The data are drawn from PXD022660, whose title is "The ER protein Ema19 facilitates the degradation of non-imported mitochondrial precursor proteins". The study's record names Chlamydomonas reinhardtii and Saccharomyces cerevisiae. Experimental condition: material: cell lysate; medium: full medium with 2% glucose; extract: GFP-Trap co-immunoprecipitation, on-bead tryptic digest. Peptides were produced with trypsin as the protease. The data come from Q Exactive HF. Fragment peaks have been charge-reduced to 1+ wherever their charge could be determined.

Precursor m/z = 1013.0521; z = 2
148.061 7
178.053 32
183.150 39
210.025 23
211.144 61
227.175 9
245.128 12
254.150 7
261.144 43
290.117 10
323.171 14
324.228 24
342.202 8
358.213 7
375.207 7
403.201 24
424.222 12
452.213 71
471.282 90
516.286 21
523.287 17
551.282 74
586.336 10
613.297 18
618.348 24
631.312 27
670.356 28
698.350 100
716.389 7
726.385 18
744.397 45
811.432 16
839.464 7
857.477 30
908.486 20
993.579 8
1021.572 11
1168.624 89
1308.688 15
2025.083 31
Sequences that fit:
- ITGMILDLPPQEVFPLLE | 90%
- ITGMIDLLPPQEVFPLLE | 5%
The peaks leave doubt about the order of one residue pair.
Modifications: none
Calculated monoisotopic mass: 2024.0904 Da
Share of listed intensity explained: 66%
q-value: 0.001
Source protein: Polyadenylate-binding protein, cytoplasmic and nuclear (PAB1, P04147)
Observed mass: 2024.090 Da
Peak annotations (best match): internal-PPQEVF 698.350, y4 471.282, y10 1168.624, internal-PPQEV 551.282, internal-PPQE 452.213, b7 744.397, y2 261.144, b8 857.477, internal-PLL 324.228, b4 403.201, y5 618.348, b5 516.286, b7-H2O 726.385, b12 1308.688, internal-PPQ 323.171, internal-TGM 290.117, internal-ILD 342.202, internal-FPL 358.213, a4 375.207, b8-H2O 839.464, b3-H2O 254.150, y1 148.061